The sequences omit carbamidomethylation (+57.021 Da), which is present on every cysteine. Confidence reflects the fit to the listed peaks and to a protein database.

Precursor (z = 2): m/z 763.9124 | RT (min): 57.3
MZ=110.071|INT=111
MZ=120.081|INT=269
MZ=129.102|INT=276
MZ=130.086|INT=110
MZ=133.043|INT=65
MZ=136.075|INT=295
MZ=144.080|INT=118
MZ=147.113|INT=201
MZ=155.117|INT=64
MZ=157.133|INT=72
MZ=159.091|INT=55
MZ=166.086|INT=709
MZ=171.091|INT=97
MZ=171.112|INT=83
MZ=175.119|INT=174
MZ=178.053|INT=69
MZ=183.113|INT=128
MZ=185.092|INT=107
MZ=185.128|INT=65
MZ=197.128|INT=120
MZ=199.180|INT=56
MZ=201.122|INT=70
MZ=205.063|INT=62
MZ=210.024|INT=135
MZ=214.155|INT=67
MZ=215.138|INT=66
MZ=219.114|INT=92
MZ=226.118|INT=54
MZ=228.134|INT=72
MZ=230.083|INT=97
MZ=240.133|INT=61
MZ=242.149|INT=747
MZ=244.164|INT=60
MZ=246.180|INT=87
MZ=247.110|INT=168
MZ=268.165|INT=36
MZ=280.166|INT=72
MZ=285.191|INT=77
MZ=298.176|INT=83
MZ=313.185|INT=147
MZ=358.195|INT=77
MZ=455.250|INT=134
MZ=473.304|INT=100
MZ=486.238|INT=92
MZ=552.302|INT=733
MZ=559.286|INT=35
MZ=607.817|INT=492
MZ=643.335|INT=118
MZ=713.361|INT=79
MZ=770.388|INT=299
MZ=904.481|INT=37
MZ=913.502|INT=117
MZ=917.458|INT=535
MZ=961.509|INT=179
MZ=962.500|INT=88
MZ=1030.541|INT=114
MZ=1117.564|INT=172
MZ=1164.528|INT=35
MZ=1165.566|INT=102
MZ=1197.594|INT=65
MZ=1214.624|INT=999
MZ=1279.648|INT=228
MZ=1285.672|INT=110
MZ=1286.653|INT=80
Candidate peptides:
#1 GAIAPSIFGNISSHR - 90%
Modifications: none
Bonds covered: 9 of 14
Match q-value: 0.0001
Neutral mass: 1525.810 Da
Fragment ions: H immonium = 110.071, F immonium = 120.081, int AI-CO = 157.133, y1 = 175.119, int SI-H2O = 183.113, int PS = 185.092, int AI = 185.128, int SI = 201.122, a3 = 214.155, int NI = 228.134, b3 = 242.149, int PSI-H2O = 280.166, a4 = 285.191, int PSI = 298.176, b4 = 313.185, y4 = 486.238, y10²⁺ = 559.286, y11²⁺ = 607.817, y12²⁺ = 643.335, y6 = 713.361, y7 = 770.388, y8 = 917.458, y9 = 1030.541, y10 = 1117.564, y11-NH3 = 1197.594, y11 = 1214.624, y12 = 1285.672

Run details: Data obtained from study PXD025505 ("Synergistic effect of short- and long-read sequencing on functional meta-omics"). Recorded for this sample: organism: human gut metagenome; material: feces; clinical group: healthy; extract: protein fraction from sequential DNA/RNA/protein extraction, in-gel tryptic digest. The peptides result from digestion with trypsin. Instrument for these spectra: Q Exactive HF.